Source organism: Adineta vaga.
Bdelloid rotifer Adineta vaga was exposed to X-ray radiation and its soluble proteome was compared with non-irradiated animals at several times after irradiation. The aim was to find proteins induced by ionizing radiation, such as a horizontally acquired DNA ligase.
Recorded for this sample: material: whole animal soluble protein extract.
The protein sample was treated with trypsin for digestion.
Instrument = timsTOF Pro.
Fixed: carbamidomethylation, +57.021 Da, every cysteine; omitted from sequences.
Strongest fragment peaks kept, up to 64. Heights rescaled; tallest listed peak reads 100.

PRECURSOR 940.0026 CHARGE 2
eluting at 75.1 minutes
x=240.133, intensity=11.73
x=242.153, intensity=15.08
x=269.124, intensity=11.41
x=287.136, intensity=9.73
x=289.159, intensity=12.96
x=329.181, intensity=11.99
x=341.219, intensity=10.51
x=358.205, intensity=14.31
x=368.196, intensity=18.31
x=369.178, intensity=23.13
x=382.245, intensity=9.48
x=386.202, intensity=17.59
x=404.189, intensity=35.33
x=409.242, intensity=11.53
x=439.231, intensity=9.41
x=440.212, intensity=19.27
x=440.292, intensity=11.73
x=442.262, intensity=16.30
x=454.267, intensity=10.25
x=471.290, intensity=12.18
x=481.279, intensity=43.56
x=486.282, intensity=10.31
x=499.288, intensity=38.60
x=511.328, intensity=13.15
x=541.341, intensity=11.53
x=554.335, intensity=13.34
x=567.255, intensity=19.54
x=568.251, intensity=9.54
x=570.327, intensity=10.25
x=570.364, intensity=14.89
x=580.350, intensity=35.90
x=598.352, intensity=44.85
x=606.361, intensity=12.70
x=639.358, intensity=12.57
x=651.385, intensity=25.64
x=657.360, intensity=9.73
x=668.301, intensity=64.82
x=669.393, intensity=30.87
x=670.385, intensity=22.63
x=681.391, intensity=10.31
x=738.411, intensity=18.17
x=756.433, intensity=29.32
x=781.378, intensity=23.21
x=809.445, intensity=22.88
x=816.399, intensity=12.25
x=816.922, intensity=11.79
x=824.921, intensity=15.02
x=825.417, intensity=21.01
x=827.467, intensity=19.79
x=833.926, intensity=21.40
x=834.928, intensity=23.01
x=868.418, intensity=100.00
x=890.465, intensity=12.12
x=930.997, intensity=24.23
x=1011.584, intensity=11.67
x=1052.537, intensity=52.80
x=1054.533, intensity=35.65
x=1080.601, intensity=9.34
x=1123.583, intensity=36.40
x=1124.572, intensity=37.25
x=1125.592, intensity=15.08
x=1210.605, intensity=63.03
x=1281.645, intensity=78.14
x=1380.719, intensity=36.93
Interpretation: VLQGTVASALASITYDNR
Est. probability: 99%
Modified residues: none
Monoisotopic mass: 1877.9847 Da
Cleavages seen: 14 of 17
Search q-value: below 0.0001
What each peak is: 289.159 y2, 404.189 y3, 567.255 y4, 668.301 y5, 781.378 y6, 868.418 y7, 1052.537 y9, 1123.583 y10, 1210.605 y11, 1281.645 y12, 1380.719 y13, 833.926 y16^2, 890.465 y17^2, 341.219 b3, 499.288 b5, 598.352 b6, 669.393 b7, 756.433 b8, 827.467 b9, 1011.584 b11, 824.921 y16-H2O^2, 825.417 y16-NH3^2, 481.279 b5-H2O, 580.350 b6-H2O, 651.385 b7-H2O, 738.411 b8-H2O, 809.445 b9-H2O, 1080.601 b12-H2O, 471.290 a5, 570.364 a6, 930.997 precursor-H2O^2, 269.124 int(QGT-H2O), 287.136 int(QGT), 329.181 int(GTVA), 386.202 int(QGTV)